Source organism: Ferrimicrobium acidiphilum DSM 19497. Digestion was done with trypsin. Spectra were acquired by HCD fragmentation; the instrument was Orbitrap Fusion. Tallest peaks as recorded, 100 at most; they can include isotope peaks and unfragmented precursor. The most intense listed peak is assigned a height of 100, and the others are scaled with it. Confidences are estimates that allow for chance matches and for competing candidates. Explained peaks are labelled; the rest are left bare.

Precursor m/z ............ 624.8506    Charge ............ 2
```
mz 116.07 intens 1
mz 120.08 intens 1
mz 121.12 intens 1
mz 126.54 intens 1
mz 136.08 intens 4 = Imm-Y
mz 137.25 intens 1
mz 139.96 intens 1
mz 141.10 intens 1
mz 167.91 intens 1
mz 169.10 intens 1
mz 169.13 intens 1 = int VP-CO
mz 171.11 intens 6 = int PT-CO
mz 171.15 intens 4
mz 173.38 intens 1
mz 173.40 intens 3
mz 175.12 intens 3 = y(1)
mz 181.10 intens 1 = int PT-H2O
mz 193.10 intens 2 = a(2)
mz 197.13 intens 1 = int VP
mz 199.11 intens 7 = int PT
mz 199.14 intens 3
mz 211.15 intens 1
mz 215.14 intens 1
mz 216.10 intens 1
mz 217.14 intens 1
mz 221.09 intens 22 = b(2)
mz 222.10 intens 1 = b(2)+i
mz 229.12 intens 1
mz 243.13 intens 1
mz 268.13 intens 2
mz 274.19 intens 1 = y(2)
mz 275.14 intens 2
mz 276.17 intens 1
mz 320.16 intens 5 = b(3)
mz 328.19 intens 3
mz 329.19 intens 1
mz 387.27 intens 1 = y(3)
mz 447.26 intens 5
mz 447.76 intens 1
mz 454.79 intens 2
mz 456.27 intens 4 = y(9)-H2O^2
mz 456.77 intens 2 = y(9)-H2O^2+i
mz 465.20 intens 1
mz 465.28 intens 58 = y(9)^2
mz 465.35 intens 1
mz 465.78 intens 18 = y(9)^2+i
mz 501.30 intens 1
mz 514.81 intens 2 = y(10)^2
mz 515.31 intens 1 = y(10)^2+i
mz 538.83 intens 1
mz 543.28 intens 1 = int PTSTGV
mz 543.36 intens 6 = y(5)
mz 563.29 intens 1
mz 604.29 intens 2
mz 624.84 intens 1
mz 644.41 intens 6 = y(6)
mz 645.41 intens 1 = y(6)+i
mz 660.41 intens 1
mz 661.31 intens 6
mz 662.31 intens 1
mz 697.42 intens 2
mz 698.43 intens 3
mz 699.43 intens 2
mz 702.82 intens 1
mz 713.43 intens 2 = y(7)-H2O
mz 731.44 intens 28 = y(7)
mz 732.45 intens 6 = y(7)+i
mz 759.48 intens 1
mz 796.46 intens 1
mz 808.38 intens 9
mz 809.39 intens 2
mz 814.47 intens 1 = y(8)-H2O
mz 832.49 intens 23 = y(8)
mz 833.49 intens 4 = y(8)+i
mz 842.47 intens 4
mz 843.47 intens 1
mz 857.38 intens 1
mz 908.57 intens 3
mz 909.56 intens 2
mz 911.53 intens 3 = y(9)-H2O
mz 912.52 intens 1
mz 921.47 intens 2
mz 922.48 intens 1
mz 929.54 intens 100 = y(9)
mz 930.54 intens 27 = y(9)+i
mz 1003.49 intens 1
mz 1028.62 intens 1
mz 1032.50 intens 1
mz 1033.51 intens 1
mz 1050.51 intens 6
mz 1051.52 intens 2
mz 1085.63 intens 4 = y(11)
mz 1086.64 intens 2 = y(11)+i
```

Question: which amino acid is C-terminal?
R, that is, arginine.

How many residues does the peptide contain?
It contains 12 residues.

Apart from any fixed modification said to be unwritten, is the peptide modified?
Nope.

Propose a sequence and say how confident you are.
- YGVPTSTGVLVR (confidence 0.99)

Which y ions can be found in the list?
y1, y2, y3, y5, y6, y7, y8, y9, y10 and y11.

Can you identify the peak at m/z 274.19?
The ion y(2) gives the peak at m/z 274.19; it corresponds to the last 2 residues (VR), charge 1+.